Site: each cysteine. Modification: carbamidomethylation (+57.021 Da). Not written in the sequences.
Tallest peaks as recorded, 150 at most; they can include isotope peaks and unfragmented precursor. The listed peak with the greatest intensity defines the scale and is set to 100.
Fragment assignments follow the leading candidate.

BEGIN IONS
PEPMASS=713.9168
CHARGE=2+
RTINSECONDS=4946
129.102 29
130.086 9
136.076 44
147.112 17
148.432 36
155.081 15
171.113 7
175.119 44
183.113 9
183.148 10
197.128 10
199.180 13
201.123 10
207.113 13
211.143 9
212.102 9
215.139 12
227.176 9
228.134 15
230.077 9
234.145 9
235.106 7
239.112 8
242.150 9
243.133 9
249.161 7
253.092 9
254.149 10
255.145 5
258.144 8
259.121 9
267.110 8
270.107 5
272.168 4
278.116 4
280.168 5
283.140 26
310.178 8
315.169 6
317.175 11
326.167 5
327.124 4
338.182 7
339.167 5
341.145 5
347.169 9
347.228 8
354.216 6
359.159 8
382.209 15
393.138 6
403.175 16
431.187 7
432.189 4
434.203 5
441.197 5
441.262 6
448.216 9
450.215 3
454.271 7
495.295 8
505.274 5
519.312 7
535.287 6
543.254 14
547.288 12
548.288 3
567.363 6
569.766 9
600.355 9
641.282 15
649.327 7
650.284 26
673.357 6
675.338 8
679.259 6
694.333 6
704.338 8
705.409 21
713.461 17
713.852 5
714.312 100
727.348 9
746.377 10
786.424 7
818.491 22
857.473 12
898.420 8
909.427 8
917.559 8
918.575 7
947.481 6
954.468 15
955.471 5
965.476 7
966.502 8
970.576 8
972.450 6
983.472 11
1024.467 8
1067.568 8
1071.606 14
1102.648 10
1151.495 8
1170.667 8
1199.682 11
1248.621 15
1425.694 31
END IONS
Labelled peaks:
y1-H2O 129.10
y8 818.49
y7 705.41
y1 147.11
b4 382.21
b2 228.13
y12 1199.68
y11 1102.65
y2 234.15
y12²⁺ 600.36
y1-NH3 130.09
y9 917.56
y3 347.23
y5 519.31
Assignment: LNPGQVISVATLSK (prob. 0.99)
Elemental formula: C63H111N17O20
Precursor mass error: -0.1 ppm
Cleavages seen: 10 of 13
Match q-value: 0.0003
Protein match: Cytosol aminopeptidase (g.14109, A0A1B6FE83)
Position in protein: 390-403
Measured neutral mass: 1425.819 Da
Residues the ladder does not order: L1-N2, S8-V9, A10-T11

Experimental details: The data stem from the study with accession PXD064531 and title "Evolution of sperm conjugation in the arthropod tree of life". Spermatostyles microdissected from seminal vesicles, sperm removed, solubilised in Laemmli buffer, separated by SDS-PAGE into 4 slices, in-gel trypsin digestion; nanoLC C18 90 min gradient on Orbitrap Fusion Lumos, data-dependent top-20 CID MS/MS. The sample: organism: Cuerna striata; material: spermatostyles (pooled from several males); extract: SDS-PAGE gel slice, in-gel tryptic digest; fraction: gel slice 2. Proteins were subjected to digestion with trypsin. Mass spectrometer used: Orbitrap Fusion Lumos.